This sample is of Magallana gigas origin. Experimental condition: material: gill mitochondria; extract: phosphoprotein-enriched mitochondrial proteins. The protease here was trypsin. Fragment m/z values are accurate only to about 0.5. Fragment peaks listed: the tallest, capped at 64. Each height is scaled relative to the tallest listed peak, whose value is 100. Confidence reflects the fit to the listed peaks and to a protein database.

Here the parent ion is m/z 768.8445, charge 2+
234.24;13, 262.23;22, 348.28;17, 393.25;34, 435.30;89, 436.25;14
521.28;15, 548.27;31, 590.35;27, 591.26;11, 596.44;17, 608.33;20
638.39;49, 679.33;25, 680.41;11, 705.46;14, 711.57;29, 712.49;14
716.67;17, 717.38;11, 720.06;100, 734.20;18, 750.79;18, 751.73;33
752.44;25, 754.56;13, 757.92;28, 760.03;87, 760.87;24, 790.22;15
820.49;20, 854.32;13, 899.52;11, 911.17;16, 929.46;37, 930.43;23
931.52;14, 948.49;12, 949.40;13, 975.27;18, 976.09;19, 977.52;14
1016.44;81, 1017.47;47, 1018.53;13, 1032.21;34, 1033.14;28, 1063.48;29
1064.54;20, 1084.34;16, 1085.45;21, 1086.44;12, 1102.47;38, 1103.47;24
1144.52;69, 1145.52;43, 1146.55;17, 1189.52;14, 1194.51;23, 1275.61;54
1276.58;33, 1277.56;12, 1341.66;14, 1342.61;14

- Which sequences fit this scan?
  NFMQSYSMISSNK (prob. 99%)

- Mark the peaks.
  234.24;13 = a2, 262.23;22 = b2, 348.28;17 = y3, 393.25;34 = b3, 435.30;89 = y4, 436.25;14 = y4+i
521.28;15 = b4, 548.27;31 = y5, 590.35;27 = b5-H2O, 591.26;11 = ?, 596.44;17 = ?, 608.33;20 = b5
638.39;49 = y11²⁺, 679.33;25 = y6, 680.41;11 = y6+i, 705.46;14 = ?, 711.57;29 = ?, 712.49;14 = ?
716.67;17 = ?, 717.38;11 = ?, 720.06;100 = ?, 734.20;18 = ?, 750.79;18 = ?, 751.73;33 = ?
752.44;25 = ?, 754.56;13 = ?, 757.92;28 = ?, 760.03;87 = p-H2O²⁺, 760.87;24 = ?, 790.22;15 = ?
820.49;20 = ?, 854.32;13 = ?, 899.52;11 = ?, 911.17;16 = ?, 929.46;37 = y8, 930.43;23 = y8+i
931.52;14 = ?, 948.49;12 = ?, 949.40;13 = ?, 975.27;18 = ?, 976.09;19 = ?, 977.52;14 = ?
1016.44;81 = y9, 1017.47;47 = y9+i, 1018.53;13 = ?, 1032.21;34 = ?, 1033.14;28 = ?, 1063.48;29 = ?
1064.54;20 = ?, 1084.34;16 = ?, 1085.45;21 = b9-NH3, 1086.44;12 = b9-NH3+i, 1102.47;38 = b9, 1103.47;24 = b9+i
1144.52;69 = y10, 1145.52;43 = y10+i, 1146.55;17 = ?, 1189.52;14 = b10, 1194.51;23 = ?, 1275.61;54 = y11
1276.58;33 = ?, 1277.56;12 = ?, 1341.66;14 = ?, 1342.61;14 = ?

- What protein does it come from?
  Ig-like domain-containing protein (A0A8W8HRY9), residues 236 to 248; number of other genes with the same peptide: 1.